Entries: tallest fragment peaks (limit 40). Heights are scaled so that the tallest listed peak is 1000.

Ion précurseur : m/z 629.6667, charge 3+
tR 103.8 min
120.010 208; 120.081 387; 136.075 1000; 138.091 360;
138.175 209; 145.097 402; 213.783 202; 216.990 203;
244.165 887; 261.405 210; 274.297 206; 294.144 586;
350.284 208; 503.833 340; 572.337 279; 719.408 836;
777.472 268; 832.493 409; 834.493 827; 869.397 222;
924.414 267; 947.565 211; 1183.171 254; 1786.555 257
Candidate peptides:
* TAGSVFSEYLIFNTLPK | good, 90%
Modified residues: none | Chemical formula: C89H135N19O26 | Calculated mass: 1885.9826 Da | Matched intensity: 48% | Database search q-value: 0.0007 | Source protein: Putative anaerobic ribonucleoside-triphosphate reductase (NVIE_020280, A0A060HM85) | Protein positions: 230-246
Marked peaks:
120.010 208 "unknown"; 120.081 387 "imm F"; 136.075 1000 "imm Y"; 138.091 360 "unknown";
138.175 209 "unknown"; 145.097 402 "a2"; 213.783 202 "unknown"; 216.990 203 "unknown";
244.165 887 "y2"; 261.405 210 "unknown"; 274.297 206 "unknown"; 294.144 586 "unknown";
350.284 208 "unknown"; 503.833 340 "unknown"; 572.337 279 "y5"; 719.408 836 "y6";
777.472 268 "unknown"; 832.493 409 "y7"; 834.493 827 "unknown"; 869.397 222 "unknown";
924.414 267 "b9-H2O"; 947.565 211 "unknown"; 1183.171 254 "unknown"; 1786.555 257 "unknown"

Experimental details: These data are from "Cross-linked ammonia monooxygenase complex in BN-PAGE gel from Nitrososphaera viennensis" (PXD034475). organism=Nitrososphaera viennensis EN76. Recorded for this sample: strain: EN76; material: membrane protein complex (ammonia monooxygenase band); treatment: DSSO cross-linking; medium: freshwater medium with ammonium chloride and pyruvate, continuous culture; extract: DDM membrane extract, BN-PAGE band 7. Digestion of the proteins employed trypsin. The instrument was Q Exactive HF, and the fragmentation method was HCD.